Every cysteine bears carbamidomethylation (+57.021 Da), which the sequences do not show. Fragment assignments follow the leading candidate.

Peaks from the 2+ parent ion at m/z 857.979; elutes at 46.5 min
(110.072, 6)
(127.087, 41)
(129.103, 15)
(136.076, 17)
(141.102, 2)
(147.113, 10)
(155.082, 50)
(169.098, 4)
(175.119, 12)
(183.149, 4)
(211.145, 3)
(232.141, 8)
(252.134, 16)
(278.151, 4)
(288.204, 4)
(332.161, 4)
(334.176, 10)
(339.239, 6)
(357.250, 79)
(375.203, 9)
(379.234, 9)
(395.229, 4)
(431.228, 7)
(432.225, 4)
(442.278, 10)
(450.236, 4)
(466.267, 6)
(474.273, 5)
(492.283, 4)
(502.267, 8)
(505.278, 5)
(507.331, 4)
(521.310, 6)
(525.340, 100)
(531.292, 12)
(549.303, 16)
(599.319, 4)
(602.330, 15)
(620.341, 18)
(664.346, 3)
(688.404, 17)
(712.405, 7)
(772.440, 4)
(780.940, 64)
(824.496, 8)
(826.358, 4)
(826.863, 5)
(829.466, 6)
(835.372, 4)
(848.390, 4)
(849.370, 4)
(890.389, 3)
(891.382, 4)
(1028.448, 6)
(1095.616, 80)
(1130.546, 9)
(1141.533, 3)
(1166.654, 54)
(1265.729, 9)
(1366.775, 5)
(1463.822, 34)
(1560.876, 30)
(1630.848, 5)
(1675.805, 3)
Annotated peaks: 175.119 (y1); 442.278 (y4); 824.496 (y8); 1095.616 (y11); 1166.654 (y12); 1265.729 (y13); 1366.775 (y14); 1463.822 (y15); 1560.876 (y16); 780.940 (y16++); 829.466 (y17++); 155.082 (b2); 252.134 (b3); 450.236 (b5); 549.303 (b6); 620.341 (b7); 432.225 (b5-H2O); 531.292 (b6-H2O); 602.330 (b7-H2O); 127.087 (a2); 521.310 (a6); 141.102 (AP-CO internal); 169.098 (AP internal); 395.229 (PPTV internal); 466.267 (PPTVA internal); 492.283 (PPPTV internal)
Interpretation: GPPPTVAPSSPSVVPVAR
Estimated probability: 99%
Other candidates: none found
Protein: TBC1 domain family member 2B (TBC1D2B, Q9UPU7)
Organism: Homo sapiens
Neutral mass: 1713.943 Da
Residues the ladder does not order: P8-S10, P11-V14, P15-A17

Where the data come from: Organism(s): Homo sapiens. Conditions of this sample: material: bladder tissue; method: LC-MS/MS, Q Exactive HF. Tandem mass spectra were obtained by HCD.